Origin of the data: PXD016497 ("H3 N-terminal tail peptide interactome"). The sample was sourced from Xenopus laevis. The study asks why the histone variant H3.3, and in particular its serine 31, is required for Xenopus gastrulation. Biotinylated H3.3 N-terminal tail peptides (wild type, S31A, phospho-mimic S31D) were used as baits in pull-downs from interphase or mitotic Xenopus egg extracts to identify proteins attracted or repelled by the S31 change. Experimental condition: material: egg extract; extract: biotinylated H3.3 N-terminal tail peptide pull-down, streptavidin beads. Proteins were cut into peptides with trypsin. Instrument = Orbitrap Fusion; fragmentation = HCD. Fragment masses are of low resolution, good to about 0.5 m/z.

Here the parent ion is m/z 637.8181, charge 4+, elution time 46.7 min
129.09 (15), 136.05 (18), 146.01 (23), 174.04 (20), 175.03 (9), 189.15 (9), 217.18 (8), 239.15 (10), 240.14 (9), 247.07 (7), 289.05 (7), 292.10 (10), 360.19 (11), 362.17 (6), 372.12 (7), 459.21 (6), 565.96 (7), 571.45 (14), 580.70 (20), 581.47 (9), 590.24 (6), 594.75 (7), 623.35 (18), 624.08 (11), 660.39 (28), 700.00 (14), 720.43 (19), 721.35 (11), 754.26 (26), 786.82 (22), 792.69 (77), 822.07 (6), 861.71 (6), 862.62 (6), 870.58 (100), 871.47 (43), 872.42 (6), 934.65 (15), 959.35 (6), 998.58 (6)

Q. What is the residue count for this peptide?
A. 21 residues.

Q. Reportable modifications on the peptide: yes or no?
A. Yes, namely acetylation on the N-terminus.

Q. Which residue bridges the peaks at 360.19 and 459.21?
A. A gap of 99.02 fits valine (V), residue mass 99.07.

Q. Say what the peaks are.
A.
360.19  y3
459.21  y4
571.45  y10 2+
700.00  y12 2+
822.07  y14 2+
870.58  y15 2+
580.70  y15 3+
934.65  y16 2+
623.35  y16 3+
998.58  y17 2+
720.43  y18 3+
792.69  y20 3+
174.04  b1
372.12  b3-H2O
146.01  a1
362.17  a3
754.26  y19 3+ or b19 3+
136.05  Y immonium

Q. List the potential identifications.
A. (+42.01)-MDTYQKPEDKELQGLRDVANR
Confidence in the match: high

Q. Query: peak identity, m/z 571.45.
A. Identity of m/z 571.45: y10 2+ - the last 10 residues (LQGLRDVANR), charge 2+.

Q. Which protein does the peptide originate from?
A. transketolase (tktl2.L, Q9I8J7), residues 1 to 21.

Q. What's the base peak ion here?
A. The m/z 870.58 peak is y15 2+, meaning the last 15 residues (PEDKELQGLRDVANR), charge 2+.